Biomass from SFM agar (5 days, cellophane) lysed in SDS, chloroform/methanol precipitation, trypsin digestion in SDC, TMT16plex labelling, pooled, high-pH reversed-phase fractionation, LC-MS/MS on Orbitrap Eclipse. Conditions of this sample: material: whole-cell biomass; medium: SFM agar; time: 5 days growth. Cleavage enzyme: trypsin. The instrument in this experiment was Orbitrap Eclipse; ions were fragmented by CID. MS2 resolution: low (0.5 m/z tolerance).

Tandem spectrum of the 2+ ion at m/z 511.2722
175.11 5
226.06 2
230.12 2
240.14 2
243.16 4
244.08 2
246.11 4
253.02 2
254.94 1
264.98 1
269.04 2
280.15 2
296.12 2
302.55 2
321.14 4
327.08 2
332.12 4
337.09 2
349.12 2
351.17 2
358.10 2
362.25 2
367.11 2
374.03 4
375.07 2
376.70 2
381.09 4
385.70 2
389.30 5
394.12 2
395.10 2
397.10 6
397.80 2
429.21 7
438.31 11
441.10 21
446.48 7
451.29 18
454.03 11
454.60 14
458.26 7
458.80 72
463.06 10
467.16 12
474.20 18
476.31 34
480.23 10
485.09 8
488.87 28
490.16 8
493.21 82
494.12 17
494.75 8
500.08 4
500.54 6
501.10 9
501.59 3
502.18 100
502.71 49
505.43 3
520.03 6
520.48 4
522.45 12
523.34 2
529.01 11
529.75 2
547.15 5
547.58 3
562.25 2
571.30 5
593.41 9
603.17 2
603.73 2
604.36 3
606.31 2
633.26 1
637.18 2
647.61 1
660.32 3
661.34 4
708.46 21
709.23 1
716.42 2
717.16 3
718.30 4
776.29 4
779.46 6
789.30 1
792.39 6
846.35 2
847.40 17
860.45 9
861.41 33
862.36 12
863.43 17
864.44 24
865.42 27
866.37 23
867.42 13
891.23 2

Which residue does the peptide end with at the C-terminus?
R, that is, arginine.

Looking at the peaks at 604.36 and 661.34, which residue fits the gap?
The peaks are 56.98 apart, matching glycine (G) with residue mass 57.02.

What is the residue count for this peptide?
It has 9 residues.

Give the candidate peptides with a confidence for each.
{"(+304.21)-GGGAGGGER": 0.99}

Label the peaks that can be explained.
y1 175.11; b1 362.25; b3 476.31; parent-18^2+ 502.18; b5 604.36; y8 660.32; b6 661.34; b7 718.30; b8 847.40